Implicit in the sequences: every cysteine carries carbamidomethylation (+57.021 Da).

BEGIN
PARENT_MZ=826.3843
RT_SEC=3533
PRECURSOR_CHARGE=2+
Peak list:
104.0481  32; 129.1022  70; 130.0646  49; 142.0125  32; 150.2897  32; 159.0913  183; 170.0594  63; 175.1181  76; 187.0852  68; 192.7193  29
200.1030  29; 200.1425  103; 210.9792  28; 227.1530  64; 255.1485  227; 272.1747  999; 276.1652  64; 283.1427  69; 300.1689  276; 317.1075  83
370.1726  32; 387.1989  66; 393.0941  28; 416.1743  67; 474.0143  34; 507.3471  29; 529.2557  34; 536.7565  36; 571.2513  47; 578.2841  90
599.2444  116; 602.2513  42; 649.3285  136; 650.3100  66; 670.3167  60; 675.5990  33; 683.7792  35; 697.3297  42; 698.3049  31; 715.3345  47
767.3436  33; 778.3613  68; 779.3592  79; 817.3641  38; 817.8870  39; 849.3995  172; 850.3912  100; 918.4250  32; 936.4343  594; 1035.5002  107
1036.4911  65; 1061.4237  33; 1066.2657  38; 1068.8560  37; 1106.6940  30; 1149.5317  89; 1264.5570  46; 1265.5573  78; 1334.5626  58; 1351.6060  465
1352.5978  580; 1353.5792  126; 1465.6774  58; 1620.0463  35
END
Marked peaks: imm(W) 159.0913 | y1 175.1181 | a2 272.1747 | y2 276.1652 | b2 300.1689 | int SDN 317.1075 | b3 387.1989 | int SDNV 416.1743 | y5 578.2841 | b5-17 599.2444 | y6 649.3285 | b6-18 697.3297 | b6-17 698.3049 | b6 715.3345 | y7 778.3613 | y7+i 779.3592 | p-17(2+) 817.3641 | y8 849.3995 | y9-18 918.4250 | y9 936.4343 | y10 1035.5002 | y11 1149.5317 | y12 1264.5570 | y12+i 1265.5573 | y13-17 1334.5626 | y13 1351.6060 | y13+i 1352.5978
Proposed peptide: WISDNVSAEASSQTR as its M+1 isotope (0.85)
Chemical formula: C68H107N21O27

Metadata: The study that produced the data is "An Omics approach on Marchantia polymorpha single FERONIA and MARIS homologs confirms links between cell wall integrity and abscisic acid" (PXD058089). The sample was sourced from Marchantia polymorpha. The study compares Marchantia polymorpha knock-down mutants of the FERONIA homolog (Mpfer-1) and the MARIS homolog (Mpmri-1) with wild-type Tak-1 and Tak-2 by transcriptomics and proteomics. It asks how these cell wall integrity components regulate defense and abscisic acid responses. Sample conditions: run type: fraction series; material: thallus with rhizoids; pooled conditions: Tak-1, Tak-2, Mpfer-1, Mpmri-1; extract: strong cation exchange fractionation; fraction: SCX fraction 6. The proteins underwent trypsin digestion. Precursors were fragmented using HCD; instrument: Q Exactive Plus.